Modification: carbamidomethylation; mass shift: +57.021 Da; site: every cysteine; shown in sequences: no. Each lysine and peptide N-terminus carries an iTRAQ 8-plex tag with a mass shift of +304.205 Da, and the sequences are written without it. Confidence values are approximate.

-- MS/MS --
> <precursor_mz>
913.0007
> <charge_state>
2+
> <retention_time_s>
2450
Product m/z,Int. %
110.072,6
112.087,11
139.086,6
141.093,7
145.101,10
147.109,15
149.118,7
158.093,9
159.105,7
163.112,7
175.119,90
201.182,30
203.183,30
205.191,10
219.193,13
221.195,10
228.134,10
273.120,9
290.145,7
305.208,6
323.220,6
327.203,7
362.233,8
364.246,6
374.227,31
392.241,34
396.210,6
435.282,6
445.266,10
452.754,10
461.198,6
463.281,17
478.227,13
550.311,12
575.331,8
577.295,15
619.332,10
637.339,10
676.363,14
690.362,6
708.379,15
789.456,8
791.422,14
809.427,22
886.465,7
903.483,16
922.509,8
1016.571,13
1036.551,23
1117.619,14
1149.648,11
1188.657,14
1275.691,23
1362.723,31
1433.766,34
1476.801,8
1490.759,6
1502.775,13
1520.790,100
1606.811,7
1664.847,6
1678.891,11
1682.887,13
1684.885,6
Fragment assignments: y1 at 175.12, y2 at 290.15, y4 at 478.23, y5 at 577.30, y6 at 676.36, y7 at 789.46, y8 at 903.48, y9 at 1016.57, y10 at 1117.62, y11 at 1188.66, y12 at 1275.69, y13 at 1362.72, y14 at 1433.77, b1 at 392.24, b2 at 463.28, b3 at 550.31, b4 at 637.34, b5 at 708.38, b6 at 809.43, b7 at 922.51, b8 at 1036.55, b9 at 1149.65, y1-NH3 at 158.09, y2-NH3 at 273.12, y4-NH3 at 461.20, y8-NH3 at 886.47, b2-H2O at 445.27, b4-H2O at 619.33, b5-H2O at 690.36, b6-H2O at 791.42, a1 at 364.25, a2 at 435.28, int(IN) at 228.13, int(NLV) at 327.20, immonium R-NH3 at 112.09
Candidate peptides:
1. SASSATINLVVSTDR (almost certain, 99%)
Modifications: only the fixed ones; Monoisotopic mass: 1823.9896 Da; Intensity explained: 58%

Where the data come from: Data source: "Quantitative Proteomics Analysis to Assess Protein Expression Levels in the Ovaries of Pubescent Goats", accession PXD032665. This sample is of Capra hircus origin. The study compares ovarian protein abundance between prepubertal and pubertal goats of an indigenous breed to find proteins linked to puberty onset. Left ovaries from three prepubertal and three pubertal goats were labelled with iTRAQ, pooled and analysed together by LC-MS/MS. Proteolysis: trypsin. Spectrometer: Q Exactive HF.